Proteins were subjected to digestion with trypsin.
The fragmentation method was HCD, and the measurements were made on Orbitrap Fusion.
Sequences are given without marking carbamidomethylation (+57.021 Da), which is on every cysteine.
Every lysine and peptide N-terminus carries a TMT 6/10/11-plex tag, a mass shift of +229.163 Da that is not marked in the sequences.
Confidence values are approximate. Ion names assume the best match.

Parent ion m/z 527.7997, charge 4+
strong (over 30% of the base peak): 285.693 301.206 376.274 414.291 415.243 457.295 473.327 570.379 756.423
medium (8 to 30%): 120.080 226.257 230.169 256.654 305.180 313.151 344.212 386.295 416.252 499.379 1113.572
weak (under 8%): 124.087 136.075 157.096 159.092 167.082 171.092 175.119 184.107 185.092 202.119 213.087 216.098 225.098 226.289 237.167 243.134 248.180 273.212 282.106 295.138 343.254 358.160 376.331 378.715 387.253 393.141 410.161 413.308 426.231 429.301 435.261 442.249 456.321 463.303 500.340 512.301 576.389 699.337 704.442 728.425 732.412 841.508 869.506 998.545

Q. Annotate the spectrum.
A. y1 at 376.274, y2 at 473.327, y2 2+ at 237.167, y3 at 570.379, y3 2+ at 285.693, b1 at 344.212, b3 at 512.301, b5 at 756.423, b6 at 869.506, b7 at 998.545, b8 at 1113.572, a2 at 387.253, a5 at 728.425, a6 at 841.508, PS-CO internal at 157.096, PS-H2O internal at 167.082, PS internal at 185.092, DP internal at 213.087, SQ internal at 216.098, LE internal at 243.134, PSQ-H2O internal at 295.138, PSQ internal at 313.151, LED internal at 358.160, PSQL internal at 426.231, PPFLED internal at 699.337, immonium F at 120.080, whole tag at 230.169

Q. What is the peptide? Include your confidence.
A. NAPPFLEDPSQLPPK
Confidence in the match: almost certain